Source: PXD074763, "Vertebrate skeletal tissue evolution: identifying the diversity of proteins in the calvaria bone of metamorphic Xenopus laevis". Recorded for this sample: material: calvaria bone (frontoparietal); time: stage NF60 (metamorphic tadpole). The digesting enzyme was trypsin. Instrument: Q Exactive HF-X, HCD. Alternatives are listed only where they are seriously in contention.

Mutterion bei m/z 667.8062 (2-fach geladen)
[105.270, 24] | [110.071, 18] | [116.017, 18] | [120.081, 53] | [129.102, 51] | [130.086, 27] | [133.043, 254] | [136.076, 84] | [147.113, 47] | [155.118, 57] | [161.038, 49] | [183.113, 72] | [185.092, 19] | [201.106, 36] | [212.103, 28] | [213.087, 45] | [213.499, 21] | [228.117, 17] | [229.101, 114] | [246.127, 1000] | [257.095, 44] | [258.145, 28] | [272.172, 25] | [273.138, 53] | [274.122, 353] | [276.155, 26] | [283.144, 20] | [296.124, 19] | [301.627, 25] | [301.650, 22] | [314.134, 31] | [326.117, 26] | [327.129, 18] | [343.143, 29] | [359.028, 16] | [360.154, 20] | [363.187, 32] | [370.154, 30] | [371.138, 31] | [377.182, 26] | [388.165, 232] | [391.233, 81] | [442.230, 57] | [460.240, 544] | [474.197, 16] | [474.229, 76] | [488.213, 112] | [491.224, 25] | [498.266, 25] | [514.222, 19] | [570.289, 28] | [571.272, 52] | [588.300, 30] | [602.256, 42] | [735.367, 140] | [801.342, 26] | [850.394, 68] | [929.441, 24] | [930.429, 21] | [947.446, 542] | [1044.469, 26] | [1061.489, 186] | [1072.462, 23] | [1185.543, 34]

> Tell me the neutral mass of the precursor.
1333.598 Da; that is (m/z − 1.00728) times 2.

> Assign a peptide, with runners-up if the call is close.
C[Carbamidomethyl]LNPDFQPSEK, probability 99%

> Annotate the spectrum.
120.081: imm. F, 129.102: y1-H2O, 130.086: y1-NH3, 133.043: a1, 147.113: y1, 185.092: int. PS, 212.103: int. NP, 213.087: int. PD, 246.127: a2, 258.145: y2-H2O, 274.122: b2, 276.155: y2, 296.124: int. PSE-H2O, 314.134: int. PSE, 327.129: int. NPD, 360.154: int. PDF, 363.187: y3, 370.154: b3-H2O, 371.138: b3-NH3, 388.165: b3, 442.230: y4-H2O, 460.240: y4, 474.197: int. NPDF, 474.229: y8^2+, 488.213: int. PDFQ, 570.289: y5-H2O, 571.272: y5-NH3, 588.300: y5, 735.367: y6, 850.394: y7, 929.441: y8-H2O, 947.446: y8, 1044.469: y9-NH3, 1061.489: y9

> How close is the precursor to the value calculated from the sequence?
The theoretical value, m/z 667.8059, yields a relative error of +0.4 ppm.

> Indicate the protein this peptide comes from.
Follistatin-related protein 1 (xFRP, Q7ZY42), residues 221 to 231 (shared; other genes: 1).